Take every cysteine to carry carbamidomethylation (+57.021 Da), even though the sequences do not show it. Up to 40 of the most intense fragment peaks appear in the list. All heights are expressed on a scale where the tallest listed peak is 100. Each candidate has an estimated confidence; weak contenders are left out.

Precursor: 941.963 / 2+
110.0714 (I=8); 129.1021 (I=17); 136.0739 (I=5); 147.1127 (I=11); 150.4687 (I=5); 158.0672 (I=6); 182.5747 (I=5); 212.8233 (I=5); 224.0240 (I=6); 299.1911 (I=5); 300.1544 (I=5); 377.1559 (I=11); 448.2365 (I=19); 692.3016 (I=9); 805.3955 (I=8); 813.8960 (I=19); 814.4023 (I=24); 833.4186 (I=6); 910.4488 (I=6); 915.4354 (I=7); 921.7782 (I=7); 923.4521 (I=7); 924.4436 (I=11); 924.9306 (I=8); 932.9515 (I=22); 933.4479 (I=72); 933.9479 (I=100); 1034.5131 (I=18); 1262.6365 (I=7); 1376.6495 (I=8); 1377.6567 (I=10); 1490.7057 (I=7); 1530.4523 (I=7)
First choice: QQHIDNITQIEDATEK
P(correct): 99%
Other candidates: n/a
PTMs: none; Molecular formula: C78H127N23O31; Theoretical neutral mass: 1881.9068 Da; Explained intensity: 56%; Precursor neutral mass: 1881.911 Da; Order taken from the database: H3-I4, D5-I7, E11-D12, A13-E15
Annotated peaks:
147.11  y1
448.24  y4
692.30  y6
805.40  y7
933.45  y8
1034.51  y9
1376.65  y12
813.90  y14(2+)
129.10  y1-H2O
915.44  y8-H2O
377.16  b3-NH3
932.95  precursor-H2O(2+)
110.07  immonium H
814.40  y14(2+) iso1
1377.66  y12 iso1

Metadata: The sample analysed here came from Homo sapiens. Recorded for this sample: method: Q Exactive, LC-MS/MS. Digestion of the proteins employed trypsin. The method of fragmentation was HCD.